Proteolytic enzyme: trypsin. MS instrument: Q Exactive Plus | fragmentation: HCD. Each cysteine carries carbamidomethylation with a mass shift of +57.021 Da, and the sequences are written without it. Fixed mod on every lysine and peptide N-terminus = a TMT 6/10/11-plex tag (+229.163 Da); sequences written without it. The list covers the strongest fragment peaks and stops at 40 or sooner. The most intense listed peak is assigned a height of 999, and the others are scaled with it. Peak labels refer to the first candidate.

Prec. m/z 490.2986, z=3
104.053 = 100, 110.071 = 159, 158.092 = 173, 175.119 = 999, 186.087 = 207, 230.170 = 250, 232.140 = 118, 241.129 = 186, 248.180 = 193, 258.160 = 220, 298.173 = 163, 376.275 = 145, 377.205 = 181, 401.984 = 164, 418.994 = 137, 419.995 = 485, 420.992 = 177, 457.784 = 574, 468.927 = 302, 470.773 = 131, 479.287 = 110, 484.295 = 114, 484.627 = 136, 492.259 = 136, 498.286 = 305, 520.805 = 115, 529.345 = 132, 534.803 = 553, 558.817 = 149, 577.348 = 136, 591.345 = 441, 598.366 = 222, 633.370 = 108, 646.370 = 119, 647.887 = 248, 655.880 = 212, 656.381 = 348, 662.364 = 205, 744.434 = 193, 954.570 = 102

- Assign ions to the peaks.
  175.119 (y1 +R); 529.345 (y4 +QIL); 744.434 (y6 +SQ); 954.570 (y8 +PL); 258.160 (b2^2+ +ER); 470.773 (b6^2+); 534.803 (b7^2+ +Q); 591.345 (b8^2+ +I); 647.887 (b9^2+ +L); 158.092 (y1-NH3); 498.286 (b2-NH3); 298.173 (b3-NH3^2+); 484.295 (precursor-H2O^3+); 484.627 (precursor-NH3^3+); 230.170 (whole tag)

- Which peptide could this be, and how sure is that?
  ERPLSQQILR, probability 99%

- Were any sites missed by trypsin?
  No.

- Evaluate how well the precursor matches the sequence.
  The theoretical value, m/z 490.2981, yields a relative error of +1.0 ppm.

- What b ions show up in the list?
  b2, b6, b7, b8 and b9.